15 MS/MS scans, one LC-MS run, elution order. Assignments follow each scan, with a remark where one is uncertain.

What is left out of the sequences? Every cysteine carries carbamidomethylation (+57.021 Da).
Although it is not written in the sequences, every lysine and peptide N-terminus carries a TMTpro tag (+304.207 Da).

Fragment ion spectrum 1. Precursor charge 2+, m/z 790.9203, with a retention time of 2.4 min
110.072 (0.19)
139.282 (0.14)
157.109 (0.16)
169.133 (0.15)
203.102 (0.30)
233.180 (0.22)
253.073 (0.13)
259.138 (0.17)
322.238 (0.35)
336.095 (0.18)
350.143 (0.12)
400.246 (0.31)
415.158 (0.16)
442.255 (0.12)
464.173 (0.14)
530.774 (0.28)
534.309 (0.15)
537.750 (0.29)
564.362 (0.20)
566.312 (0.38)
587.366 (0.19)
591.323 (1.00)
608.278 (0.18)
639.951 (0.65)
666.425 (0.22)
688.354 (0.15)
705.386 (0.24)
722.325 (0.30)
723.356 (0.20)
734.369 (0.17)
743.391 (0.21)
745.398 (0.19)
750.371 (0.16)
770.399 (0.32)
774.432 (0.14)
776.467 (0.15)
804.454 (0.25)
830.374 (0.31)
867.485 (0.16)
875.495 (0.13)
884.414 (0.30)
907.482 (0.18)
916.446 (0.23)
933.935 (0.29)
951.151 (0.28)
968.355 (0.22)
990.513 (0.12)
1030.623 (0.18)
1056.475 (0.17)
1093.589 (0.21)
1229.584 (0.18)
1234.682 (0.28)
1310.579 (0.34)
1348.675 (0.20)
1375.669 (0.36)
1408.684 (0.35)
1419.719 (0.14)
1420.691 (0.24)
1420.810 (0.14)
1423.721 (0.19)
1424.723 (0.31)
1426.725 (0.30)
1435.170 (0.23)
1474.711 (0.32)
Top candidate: QNTGVADGYPVR
Conf.: 50%
Not ruled out: none
Interpreted peaks: 157.11 [y1-H2O]; 534.31 [y4]; 591.32 [y5]; 688.35 [b4-NH3]; 705.39 [b4]; 804.45 [b5]; 875.50 [b6]; 916.45 [y9-NH3]; 990.51 [b7]

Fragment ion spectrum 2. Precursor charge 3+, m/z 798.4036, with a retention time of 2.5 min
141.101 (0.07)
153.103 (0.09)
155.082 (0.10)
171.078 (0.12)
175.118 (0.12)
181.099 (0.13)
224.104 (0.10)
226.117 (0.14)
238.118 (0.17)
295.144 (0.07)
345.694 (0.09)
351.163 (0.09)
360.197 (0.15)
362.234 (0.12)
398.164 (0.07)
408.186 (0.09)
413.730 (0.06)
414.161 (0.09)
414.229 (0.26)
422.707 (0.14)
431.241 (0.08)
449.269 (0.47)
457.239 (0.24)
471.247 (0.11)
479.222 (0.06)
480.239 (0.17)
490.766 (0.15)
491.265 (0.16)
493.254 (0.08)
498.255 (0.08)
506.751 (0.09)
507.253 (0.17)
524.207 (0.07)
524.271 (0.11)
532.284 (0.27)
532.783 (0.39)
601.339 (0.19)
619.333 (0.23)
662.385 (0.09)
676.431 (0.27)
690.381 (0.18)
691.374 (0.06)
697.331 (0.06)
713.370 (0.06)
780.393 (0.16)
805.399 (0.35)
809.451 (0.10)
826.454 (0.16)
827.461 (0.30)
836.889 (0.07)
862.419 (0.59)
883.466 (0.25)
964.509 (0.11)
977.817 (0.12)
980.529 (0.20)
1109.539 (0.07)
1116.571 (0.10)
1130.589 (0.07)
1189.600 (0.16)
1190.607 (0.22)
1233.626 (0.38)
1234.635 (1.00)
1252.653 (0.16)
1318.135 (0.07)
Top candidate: GSP(ox)GADGPAGAPGTPGPQGIAGQR
Conf.: 75%
Not ruled out: none
Interpreted peaks: 175.12 [y1]; 226.12 [int(GPA)]; 360.20 [y3]; 362.23 [b1]; 413.73 [y8++]; 414.16 [int(P(ox)GADG)]; 431.24 [y4]; 449.27 [b2]; 490.77 [y10++]; 491.27 [y10++ 13C]; 507.25 [int(PGTPGP)]; 532.28 [y11-H2O++]; 532.78 [y11-NH3++]; 601.34 [y6]; 619.33 [b4]; 690.38 [b5]; 805.40 [b6]; 826.45 [y8]; 862.42 [b7]; 883.47 [y9]; 980.53 [y10]

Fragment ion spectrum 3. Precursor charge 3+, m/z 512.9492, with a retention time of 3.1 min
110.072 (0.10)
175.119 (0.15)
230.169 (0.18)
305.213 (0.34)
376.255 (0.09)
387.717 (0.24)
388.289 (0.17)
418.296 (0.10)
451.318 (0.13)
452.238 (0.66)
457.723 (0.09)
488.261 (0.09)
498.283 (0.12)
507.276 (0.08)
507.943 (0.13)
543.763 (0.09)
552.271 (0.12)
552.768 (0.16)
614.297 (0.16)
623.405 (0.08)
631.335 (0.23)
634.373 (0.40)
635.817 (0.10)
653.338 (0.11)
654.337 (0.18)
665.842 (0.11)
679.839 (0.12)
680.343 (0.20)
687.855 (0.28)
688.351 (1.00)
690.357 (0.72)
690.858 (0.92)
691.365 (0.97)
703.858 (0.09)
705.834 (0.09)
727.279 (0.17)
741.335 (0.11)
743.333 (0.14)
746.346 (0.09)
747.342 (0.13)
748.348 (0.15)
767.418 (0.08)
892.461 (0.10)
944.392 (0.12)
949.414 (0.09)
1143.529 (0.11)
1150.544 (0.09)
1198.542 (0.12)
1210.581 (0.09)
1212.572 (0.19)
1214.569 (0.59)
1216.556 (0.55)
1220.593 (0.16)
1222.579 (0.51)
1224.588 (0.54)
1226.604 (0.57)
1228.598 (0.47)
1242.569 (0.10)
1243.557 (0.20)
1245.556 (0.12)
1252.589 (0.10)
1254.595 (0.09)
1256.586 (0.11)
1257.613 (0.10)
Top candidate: ITDEEATK + a sodium ion in place of a proton (+21.982 Da) (site open)
Conf.: 40%
Not ruled out: none
Interpreted peaks: 305.21 [tag ion]; 387.72 [y4++]; 418.30 [b1]; 451.32 [y1]; 452.24 [y5++]; 507.28 [p-NH3+++]; 623.41 [y3]; 634.37 [b3]

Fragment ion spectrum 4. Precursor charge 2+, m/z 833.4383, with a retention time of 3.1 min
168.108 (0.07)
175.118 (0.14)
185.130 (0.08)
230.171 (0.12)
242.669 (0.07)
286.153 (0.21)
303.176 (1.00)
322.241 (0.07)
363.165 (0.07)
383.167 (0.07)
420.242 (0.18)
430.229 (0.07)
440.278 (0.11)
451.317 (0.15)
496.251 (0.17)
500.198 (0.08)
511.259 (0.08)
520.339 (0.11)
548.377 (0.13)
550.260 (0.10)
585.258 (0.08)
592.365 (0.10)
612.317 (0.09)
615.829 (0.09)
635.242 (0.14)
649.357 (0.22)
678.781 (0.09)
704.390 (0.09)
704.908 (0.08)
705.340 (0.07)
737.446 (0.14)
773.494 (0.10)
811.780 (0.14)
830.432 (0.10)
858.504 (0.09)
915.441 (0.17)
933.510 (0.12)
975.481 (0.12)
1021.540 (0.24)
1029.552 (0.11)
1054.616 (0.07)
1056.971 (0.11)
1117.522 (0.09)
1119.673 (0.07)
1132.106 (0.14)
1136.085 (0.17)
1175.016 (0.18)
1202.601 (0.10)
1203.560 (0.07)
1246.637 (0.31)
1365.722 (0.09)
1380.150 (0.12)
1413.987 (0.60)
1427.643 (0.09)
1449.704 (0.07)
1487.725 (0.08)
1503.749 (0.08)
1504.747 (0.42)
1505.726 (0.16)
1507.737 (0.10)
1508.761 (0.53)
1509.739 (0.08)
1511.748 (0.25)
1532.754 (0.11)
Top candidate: DLSAGGQLTTDQR
Conf.: 75%
Not ruled out: none
Interpreted peaks: 175.12 [y1]; 286.15 [y2-NH3]; 303.18 [y2]; 420.24 [b1]; 592.37 [a3]; 933.51 [b7]; 975.48 [y9]; 1029.55 [b8-NH3]; 1246.64 [y12]

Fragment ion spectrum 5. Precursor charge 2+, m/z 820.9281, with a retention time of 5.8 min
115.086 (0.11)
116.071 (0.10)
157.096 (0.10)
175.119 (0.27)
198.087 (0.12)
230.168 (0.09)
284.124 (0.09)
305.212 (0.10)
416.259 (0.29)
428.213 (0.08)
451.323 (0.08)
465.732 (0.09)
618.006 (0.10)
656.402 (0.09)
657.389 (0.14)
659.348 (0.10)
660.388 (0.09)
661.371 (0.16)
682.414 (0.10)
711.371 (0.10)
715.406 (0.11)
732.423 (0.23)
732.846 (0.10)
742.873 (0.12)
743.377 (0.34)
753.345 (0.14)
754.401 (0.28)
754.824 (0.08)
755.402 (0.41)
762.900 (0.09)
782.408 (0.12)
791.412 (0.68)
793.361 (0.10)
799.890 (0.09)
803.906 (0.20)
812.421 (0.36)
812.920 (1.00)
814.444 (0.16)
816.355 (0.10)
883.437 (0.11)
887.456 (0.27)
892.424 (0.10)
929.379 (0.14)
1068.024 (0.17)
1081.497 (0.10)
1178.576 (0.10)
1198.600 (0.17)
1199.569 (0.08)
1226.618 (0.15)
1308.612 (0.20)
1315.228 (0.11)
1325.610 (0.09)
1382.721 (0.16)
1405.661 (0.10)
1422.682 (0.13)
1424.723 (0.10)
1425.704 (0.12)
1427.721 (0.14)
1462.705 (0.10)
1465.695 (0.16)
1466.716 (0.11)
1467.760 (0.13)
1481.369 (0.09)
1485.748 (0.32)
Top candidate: VNVDEVGGEALGR and a sodium ion in place of a proton (+21.982 Da), position not fixed by the fragments
Conf.: 40%
Not ruled out: none
Interpreted peaks: 175.12 [y1]; 305.21 [tag ion]; 416.26 [y4]; 659.35 [y7]; 754.40 [b4]; 812.42 [p-NH3++]; 883.44 [b5]; 887.46 [y9]; 1466.72 [b12]

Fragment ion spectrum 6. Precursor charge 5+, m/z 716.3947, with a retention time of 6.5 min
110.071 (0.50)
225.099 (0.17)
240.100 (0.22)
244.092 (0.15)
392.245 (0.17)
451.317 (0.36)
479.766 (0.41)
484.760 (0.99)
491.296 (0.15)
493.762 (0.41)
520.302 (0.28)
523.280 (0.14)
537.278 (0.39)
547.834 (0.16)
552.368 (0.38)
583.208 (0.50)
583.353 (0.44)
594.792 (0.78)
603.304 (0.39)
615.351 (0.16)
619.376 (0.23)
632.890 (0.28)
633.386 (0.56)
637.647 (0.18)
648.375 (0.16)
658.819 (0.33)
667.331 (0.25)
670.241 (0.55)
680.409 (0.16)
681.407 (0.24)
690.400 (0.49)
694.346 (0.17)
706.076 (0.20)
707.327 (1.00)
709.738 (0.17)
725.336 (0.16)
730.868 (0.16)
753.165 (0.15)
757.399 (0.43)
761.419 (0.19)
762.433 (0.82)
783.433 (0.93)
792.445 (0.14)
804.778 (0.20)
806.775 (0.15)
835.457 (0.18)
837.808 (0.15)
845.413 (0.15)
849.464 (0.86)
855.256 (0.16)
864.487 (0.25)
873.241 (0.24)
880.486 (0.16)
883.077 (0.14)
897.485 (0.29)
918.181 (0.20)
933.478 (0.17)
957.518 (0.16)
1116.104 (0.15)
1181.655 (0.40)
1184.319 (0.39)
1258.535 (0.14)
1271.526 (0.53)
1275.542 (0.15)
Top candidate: KEDIAVN(deam)GEVEGKEEVEQETK
Conf.: 98%
Not ruled out: none
Mods: deamidation on N7; Monoisotopic mass: 3576.9517 Da; Cleavages seen: 13 of 20; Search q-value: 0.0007
Interpreted peaks: 451.32 [y1]; 491.30 [b3++]; 547.83 [b4++]; 552.37 [y2]; 583.35 [b5++]; 632.89 [b6++]; 681.41 [y3]; 690.40 [b7++]; 783.43 [b9++]; 792.45 [y4-NH3]; 804.78 [b14+++]; 864.49 [y9++]; 897.49 [b11++]; 957.52 [y11++]

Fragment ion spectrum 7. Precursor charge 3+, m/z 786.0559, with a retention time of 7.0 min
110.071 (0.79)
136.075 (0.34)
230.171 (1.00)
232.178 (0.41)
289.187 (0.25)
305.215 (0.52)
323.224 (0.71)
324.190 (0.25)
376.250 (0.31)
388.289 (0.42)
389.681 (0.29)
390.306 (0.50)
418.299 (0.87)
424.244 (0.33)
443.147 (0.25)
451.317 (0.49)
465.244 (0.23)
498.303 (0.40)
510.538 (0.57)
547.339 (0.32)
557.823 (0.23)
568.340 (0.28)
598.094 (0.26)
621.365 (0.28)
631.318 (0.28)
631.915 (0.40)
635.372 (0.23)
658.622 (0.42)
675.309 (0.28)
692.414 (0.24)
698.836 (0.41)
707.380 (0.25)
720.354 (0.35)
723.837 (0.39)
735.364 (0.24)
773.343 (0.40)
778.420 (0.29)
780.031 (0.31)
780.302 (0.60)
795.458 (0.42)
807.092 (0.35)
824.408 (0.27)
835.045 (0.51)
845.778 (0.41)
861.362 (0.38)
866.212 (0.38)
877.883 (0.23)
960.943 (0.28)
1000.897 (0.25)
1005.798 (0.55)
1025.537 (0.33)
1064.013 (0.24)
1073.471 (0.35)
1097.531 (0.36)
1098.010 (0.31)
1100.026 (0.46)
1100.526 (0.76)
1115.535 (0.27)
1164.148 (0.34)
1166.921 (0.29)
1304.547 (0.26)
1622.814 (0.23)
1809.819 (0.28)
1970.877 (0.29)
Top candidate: IECVSAETTEDCIAK, carrying a sodium ion in place of a proton (+21.982 Da) at an undetermined site
Conf.: 35%
Not ruled out: none
Interpreted peaks: 305.22 [tag ion]; 390.31 [a1]; 418.30 [b1]; 451.32 [y1]; 547.34 [b2]; 707.38 [b3]; 723.84 [y10-NH3++]; 795.46 [y4]; 960.94 [y14-H2O++]; 1097.53 [b7-H2O]; 1115.54 [b7]; 1809.82 [y13]

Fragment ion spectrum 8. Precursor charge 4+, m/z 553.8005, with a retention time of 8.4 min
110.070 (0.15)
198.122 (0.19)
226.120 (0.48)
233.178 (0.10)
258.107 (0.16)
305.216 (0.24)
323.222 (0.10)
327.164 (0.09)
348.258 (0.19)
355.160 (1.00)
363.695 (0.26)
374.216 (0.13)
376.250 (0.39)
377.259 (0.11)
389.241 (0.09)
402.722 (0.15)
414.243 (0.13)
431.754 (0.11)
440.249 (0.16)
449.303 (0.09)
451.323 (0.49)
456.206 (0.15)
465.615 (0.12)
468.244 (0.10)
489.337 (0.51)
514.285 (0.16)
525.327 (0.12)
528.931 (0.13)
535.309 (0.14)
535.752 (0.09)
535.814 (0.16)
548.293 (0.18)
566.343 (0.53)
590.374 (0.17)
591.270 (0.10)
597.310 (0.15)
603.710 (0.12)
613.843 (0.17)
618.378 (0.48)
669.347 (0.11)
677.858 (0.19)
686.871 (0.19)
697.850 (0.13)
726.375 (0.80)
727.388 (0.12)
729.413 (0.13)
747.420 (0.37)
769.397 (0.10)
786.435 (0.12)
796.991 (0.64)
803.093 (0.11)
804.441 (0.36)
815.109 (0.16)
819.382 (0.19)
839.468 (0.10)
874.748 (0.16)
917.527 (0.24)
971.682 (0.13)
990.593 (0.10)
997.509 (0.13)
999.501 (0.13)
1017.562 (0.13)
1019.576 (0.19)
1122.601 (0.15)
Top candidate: ALEEGLTPQEICDK picked at isotope +1
Conf.: 99%
Not ruled out: none
Mods: only the fixed ones; Monoisotopic mass: 2210.1750 Da; Cleavages seen: 11 of 13; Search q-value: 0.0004
Interpreted peaks: 305.22 [tag ion]; 327.16 [int(TPQ)]; 348.26 [a1]; 355.16 [int(PQE)]; 363.70 [y3++]; 376.25 [b1]; 440.25 [int(LTPQ)]; 451.32 [y1]; 456.21 [int(TPQE)]; 468.24 [int(PQEI)]; 489.34 [b2]; 566.34 [y2]; 590.37 [a3]; 597.31 [y7++]; 618.38 [b3]; 726.38 [y3]; 729.41 [b4-H2O]; 747.42 [b4]; 786.44 [b5-H2O]; 804.44 [b5]; 839.47 [y4]; 917.53 [b6]

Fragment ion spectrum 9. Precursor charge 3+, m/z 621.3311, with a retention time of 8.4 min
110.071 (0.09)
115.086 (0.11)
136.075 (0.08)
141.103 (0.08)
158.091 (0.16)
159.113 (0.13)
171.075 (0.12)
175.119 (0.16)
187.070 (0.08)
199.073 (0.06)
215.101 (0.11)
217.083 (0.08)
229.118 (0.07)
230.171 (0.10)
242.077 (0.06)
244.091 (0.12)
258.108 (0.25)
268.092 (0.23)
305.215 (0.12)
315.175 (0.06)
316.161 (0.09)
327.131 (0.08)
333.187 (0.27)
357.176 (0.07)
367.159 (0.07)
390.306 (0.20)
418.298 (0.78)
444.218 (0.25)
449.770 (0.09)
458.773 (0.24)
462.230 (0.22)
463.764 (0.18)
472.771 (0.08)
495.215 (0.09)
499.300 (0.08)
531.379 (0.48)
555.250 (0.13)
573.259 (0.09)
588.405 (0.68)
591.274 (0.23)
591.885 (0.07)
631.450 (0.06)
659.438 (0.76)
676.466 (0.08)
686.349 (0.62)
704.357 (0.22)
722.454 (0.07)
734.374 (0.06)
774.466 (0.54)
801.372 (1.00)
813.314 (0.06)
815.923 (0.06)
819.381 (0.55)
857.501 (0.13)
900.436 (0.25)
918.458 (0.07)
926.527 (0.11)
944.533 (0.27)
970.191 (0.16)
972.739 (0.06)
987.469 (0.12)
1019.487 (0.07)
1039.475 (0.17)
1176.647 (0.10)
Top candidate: ILGADTS(-h2o)VDLEETGR
Conf.: 65%
Not ruled out: ILGADT(-h2o)SVDLEETGR (prob. 15%); ILGADTSVDLE(-h2o)ETGR (prob. 5%)
Localization is not certain.
Interpreted peaks (best match): 158.09 [y1-NH3]; 171.08 [int(TS(-h2o))]; 175.12 [y1]; 187.07 [int(AD)]; 199.07 [int(DT-H2O)]; 215.10 [int(VD)]; 217.08 [int(DT)]; 229.12 [int(DL)]; 244.09 [int(GAD)]; 305.22 [tag ion]; 315.18 [y3-H2O]; 316.16 [y3-NH3]; 333.19 [y3]; 357.18 [int(LGAD)]; 390.31 [a1]; 418.30 [b1]; 444.22 [y4-H2O]; 462.23 [y4]; 531.38 [b2]; 573.26 [y5-H2O]; 588.41 [b3]; 591.27 [y5]; 659.44 [b4]; 686.35 [y6-H2O]; 704.36 [y6]; 774.47 [b5]; 801.37 [y7-H2O]; 819.38 [y7]; 857.50 [b6-H2O]; 900.44 [y8-H2O]; 918.46 [y8]; 926.53 [b7-H2O]; 944.53 [b7]; 987.47 [y9]

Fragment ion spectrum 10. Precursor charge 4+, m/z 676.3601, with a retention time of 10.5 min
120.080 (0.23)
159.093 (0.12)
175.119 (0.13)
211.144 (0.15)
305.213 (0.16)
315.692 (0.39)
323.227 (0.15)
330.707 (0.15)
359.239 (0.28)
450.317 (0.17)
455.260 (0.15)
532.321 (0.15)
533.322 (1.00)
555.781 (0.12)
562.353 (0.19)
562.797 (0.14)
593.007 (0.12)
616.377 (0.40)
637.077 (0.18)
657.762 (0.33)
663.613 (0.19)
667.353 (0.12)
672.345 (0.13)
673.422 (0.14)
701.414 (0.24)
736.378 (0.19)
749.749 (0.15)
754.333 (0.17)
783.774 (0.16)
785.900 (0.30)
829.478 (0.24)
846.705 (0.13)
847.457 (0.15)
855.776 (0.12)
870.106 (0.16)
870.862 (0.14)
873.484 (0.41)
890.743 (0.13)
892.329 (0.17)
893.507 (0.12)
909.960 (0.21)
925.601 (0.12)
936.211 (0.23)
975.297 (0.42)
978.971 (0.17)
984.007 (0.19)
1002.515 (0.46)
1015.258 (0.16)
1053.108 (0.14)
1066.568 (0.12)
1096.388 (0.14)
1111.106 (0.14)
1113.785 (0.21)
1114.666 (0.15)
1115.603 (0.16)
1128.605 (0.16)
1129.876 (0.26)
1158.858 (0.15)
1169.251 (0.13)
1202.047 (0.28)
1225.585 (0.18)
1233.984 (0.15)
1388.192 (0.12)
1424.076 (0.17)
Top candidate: LDPAQSASR(cit)ENLLEEQGSIALR
Conf.: 25%
Not ruled out: LDPAQSASREN(deam)LLEEQGSIALR (prob. 10%)
Localization is not certain.
Interpreted peaks (best match): 175.12 [y1]; 305.21 [tag ion]; 359.24 [y3]; 533.32 [b2]; 616.38 [y6]; 672.35 [b10-NH3++]; 673.42 [a4]; 701.41 [b4]; 736.38 [y13++]; 785.90 [b12-NH3++]; 829.48 [b5]; 873.48 [y8]; 1002.52 [y9]; 1115.60 [y10]

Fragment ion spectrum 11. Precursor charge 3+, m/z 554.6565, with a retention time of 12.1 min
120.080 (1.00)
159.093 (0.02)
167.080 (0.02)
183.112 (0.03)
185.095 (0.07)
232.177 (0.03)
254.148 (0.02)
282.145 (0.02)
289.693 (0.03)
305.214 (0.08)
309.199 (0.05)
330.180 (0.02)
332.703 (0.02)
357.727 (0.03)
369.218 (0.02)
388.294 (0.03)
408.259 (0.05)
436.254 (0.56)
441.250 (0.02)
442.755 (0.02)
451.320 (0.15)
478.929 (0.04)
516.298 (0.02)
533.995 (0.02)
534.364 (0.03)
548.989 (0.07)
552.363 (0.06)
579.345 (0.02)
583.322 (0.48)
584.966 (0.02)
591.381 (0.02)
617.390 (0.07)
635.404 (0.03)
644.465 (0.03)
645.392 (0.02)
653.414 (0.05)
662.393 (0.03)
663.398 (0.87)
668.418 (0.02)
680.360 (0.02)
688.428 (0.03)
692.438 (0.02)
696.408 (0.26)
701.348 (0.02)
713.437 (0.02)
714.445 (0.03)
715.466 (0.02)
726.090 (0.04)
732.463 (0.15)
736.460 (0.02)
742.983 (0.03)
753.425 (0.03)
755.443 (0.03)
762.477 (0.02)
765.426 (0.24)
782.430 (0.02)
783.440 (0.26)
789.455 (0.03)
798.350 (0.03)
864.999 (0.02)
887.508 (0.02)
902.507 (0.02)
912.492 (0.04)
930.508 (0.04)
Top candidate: MFLSFPT(-h2o)TK
Conf.: 75%
Not ruled out: MFLSFPTT(-h2o)K (prob. 5%)
Localization is not certain.
Interpreted peaks (best match): 120.08 [imm F]; 282.15 [int(PT(-h2o)T)]; 305.21 [tag ion]; 309.20 [y3-H2O++]; 357.73 [y4-H2O++]; 408.26 [a1]; 436.25 [b1]; 451.32 [y1]; 552.36 [y2]; 583.32 [b2]; 617.39 [y3-H2O]; 635.40 [y3]; 668.42 [a3]; 696.41 [b3]; 714.45 [y4-H2O]; 732.46 [y4]; 755.44 [a4]; 765.43 [b4-H2O]; 783.44 [b4]; 902.51 [a5]; 912.49 [b5-H2O]; 930.51 [b5]

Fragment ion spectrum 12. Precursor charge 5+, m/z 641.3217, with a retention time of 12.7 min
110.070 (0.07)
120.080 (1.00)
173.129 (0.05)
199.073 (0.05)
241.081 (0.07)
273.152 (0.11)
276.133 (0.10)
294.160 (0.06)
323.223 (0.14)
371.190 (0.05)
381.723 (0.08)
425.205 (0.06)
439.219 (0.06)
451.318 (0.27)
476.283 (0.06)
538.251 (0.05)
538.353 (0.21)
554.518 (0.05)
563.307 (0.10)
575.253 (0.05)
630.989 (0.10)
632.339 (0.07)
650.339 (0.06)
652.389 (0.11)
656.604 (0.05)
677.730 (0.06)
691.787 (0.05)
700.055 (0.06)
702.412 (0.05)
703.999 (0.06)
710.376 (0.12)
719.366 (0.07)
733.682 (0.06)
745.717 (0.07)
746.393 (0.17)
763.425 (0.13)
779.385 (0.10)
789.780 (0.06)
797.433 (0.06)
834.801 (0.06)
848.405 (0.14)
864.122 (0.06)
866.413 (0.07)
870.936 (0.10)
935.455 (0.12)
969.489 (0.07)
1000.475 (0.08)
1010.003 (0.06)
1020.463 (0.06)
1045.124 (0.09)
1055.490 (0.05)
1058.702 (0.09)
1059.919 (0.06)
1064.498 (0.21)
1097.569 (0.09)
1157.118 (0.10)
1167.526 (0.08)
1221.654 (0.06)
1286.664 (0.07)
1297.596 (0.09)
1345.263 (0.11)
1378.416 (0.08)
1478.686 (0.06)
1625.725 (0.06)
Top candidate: GNSSESIEAIREYEEEFFQNSK picked at isotope +1
Conf.: 99%
Not ruled out: none
Mods: only the fixed ones; Monoisotopic mass: 3200.5759 Da; Cleavages seen: 11 of 21; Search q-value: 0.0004
Interpreted peaks: 120.08 [imm F]; 276.13 [int(FQ)]; 381.72 [y4-H2O++]; 451.32 [y1]; 476.28 [b2]; 538.35 [y2]; 563.31 [b3]; 650.34 [b4]; 652.39 [y3]; 763.43 [y4-NH3]; 779.39 [b5]; 848.41 [b6-H2O]; 866.41 [b6]; 870.94 [b13++]; 935.46 [b14++]; 1055.49 [b16-H2O++]; 1064.50 [b16++]

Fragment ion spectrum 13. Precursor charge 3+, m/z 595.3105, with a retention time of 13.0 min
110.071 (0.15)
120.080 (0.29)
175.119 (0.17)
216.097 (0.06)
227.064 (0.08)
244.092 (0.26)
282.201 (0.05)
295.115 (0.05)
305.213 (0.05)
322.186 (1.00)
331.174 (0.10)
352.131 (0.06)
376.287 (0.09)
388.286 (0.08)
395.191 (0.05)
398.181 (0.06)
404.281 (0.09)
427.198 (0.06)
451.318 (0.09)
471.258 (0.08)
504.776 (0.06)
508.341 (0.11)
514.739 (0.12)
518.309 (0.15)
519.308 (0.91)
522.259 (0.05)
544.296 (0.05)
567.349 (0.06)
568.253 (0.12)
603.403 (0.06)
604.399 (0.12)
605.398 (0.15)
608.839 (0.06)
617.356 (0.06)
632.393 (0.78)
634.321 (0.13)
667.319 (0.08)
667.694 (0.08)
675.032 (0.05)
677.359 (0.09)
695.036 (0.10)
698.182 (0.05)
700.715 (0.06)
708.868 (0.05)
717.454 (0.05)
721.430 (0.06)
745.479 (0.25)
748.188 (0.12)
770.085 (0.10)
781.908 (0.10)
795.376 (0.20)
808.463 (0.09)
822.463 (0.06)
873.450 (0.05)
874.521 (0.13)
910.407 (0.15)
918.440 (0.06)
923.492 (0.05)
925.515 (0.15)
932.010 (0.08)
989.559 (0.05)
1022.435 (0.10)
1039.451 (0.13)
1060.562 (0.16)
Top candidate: VDIIEN(deam)QVMDFR
Conf.: 98%
Not ruled out: none
Mods: deamidation on N6; Monoisotopic mass: 1782.9147 Da; Cleavages seen: 10 of 11; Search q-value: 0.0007
Interpreted peaks: 120.08 [imm F]; 175.12 [y1]; 216.10 [int(N(deam)Q-CO)]; 244.09 [int(N(deam)Q)]; 305.21 [tag ion]; 322.19 [y2]; 376.29 [a1]; 404.28 [b1]; 519.31 [b2]; 568.25 [y4]; 604.40 [a3]; 632.39 [b3]; 667.32 [y5]; 745.48 [b4]; 795.38 [y6]; 874.52 [b5]; 910.41 [y7]; 989.56 [b6]; 1022.44 [y8-NH3]; 1039.45 [y8]

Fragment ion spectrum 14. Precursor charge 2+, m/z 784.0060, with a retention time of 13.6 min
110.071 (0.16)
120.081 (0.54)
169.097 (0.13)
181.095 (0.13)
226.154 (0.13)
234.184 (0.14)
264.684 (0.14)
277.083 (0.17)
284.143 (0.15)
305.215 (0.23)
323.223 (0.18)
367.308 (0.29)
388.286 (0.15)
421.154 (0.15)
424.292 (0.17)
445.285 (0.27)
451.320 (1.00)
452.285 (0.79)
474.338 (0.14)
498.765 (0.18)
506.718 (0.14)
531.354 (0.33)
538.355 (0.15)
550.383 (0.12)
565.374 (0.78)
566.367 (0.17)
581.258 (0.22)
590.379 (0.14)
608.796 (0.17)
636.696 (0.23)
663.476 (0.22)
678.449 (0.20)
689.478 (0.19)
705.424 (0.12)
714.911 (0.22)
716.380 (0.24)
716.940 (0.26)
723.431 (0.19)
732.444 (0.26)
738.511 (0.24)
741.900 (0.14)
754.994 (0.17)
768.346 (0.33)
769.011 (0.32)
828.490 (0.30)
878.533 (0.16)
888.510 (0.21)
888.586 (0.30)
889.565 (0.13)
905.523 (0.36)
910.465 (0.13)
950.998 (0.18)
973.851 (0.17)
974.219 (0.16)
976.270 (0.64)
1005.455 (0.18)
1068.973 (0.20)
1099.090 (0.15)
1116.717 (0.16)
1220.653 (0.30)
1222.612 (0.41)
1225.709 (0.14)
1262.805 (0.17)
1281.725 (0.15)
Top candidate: FIIPQ(deam)IVK
Conf.: 95%
Not ruled out: none
Mods: deamidation on Q5; Monoisotopic mass: 1566.0042 Da; Cleavages seen: 6 of 7; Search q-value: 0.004
Interpreted peaks: 120.08 [imm F]; 305.22 [tag ion]; 424.29 [a1]; 445.29 [y5++]; 451.32 [y1]; 452.29 [b1]; 550.38 [y2]; 565.37 [b2]; 663.48 [y3]; 678.45 [b3]; 889.57 [y5]; 1116.72 [b7]

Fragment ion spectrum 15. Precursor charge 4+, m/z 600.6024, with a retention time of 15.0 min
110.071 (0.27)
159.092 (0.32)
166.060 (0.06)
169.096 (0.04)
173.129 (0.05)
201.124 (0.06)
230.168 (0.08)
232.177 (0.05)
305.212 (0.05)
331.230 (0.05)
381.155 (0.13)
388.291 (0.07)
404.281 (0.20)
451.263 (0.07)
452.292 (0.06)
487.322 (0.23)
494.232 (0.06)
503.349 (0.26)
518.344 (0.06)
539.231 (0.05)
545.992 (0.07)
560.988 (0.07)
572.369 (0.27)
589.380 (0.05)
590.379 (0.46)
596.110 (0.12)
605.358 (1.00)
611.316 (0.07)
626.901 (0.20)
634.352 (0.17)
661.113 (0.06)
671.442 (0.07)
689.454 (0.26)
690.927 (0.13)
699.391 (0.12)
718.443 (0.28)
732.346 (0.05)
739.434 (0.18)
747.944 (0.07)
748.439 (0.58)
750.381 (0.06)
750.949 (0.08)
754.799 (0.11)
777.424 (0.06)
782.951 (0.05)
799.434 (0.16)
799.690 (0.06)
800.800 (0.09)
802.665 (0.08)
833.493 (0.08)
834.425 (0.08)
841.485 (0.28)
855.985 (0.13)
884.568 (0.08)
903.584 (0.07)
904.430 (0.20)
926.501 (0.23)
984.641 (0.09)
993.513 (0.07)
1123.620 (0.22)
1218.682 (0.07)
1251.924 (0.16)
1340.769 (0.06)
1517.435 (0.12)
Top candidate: VVSVLTVLHQDWLN(-nh3)GK
Conf.: 75%
Not ruled out: none
Interpreted peaks: 110.07 [imm H]; 159.09 [imm W]; 173.13 [int(TV-CO)]; 201.12 [int(TV)]; 305.21 [tag ion]; 381.16 [int(HQD)]; 404.28 [b1]; 451.26 [int(TVLH)]; 494.23 [int(LHQD)]; 503.35 [b2]; 572.37 [b3-H2O]; 590.38 [b3]; 596.11 [p-H2O++++]; 605.36 [y3]; 626.90 [b9++]; 671.44 [b4-H2O]; 689.45 [b4]; 690.93 [b10++]; 699.39 [y9++]; 718.44 [y4]; 739.43 [b11-H2O++]; 748.44 [b11++]; 799.43 [y11++]; 841.49 [b12++]; 855.99 [y12++]; 903.58 [b6]; 984.64 [b7-H2O]

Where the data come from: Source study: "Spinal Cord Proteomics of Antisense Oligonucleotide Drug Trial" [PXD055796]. Sampled organism(s): Homo sapiens. Recorded for this sample: run type: fraction series; material: spinal cord tissue; extract: high-pH reversed-phase peptide fraction; fraction: 55. For digestion, trypsin was used. Acquired on Orbitrap Astral with HCD.